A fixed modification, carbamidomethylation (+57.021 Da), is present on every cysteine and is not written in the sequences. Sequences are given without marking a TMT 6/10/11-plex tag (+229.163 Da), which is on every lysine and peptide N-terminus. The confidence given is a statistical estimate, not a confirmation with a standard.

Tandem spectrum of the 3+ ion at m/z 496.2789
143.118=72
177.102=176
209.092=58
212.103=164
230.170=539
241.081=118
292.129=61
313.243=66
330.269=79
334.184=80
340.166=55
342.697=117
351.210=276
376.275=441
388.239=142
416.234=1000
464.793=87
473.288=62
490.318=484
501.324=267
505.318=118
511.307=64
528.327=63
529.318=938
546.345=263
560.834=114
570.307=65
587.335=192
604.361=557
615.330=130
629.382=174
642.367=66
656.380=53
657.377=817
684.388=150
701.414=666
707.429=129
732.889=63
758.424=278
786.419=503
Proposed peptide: GEIQEPNNK
How sure: 99%
Error: -3.0 ppm; Matched intensity: 80%; Backbone bonds with an ion: 7 of 8; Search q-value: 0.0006; Neutral mass: 1485.815 Da
What each peak is:
ion	m/z
int. PN	212.103
tag ion	230.170
y4-17^2+	342.697
y4^2+	351.210
y1	376.275
a2	388.239
b2	416.234
y2-17	473.288
y2	490.318
a3	501.324
b3-18	511.307
b3	529.318
y3-17	587.335
y3	604.361
a4	629.382
b4	657.377
y4-17	684.388
y4	701.414
a5	758.424
b5	786.419

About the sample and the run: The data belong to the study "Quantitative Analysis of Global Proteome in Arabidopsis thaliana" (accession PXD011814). Taxonomy: Arabidopsis thaliana. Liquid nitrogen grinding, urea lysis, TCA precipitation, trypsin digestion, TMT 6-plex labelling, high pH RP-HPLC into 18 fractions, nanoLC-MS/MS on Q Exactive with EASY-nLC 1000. Experimental condition: material: seedling. Digestion protease: trypsin. Peptides were fragmented with HCD and the spectra were recorded on Q Exactive.